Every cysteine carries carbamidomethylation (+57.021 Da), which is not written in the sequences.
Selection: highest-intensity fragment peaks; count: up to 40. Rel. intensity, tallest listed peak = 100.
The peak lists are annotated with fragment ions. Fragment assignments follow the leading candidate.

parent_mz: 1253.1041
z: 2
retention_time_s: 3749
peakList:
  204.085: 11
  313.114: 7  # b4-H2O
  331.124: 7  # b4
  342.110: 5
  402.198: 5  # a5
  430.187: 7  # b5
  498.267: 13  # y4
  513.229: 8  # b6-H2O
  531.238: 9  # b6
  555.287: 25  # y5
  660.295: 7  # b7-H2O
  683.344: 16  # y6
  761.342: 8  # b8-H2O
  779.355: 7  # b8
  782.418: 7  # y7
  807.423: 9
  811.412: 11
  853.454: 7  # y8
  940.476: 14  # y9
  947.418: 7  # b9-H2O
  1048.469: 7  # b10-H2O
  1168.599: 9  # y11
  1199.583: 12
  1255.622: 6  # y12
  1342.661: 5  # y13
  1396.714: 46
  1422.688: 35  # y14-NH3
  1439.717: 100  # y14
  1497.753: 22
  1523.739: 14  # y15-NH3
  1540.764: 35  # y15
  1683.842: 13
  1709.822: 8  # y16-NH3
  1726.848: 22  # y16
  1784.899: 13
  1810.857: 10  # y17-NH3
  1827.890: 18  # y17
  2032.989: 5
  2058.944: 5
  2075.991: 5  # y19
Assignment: DASGVTFTWTPSSGK(+43.01)SAVQGPPER
Confidence: 0.90
Not ruled out: nothing close
Modifications: carbamylation on K15; Chemical formula: C108H165N31O38; Explained intensity: 74%; Protein: Immunoglobulin heavy constant alpha 1 (IGHA1, P01876); Precursor neutral mass: 2504.194 Da; Stretches of unproven order: D1-G4, G14-K15, P21-R24

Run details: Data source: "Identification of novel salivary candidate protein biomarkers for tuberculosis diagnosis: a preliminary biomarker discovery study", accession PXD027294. Species of origin: Homo sapiens. Sample details: material: saliva. Digestion: trypsin. Which instrument and fragmentation? Q Exactive and HCD.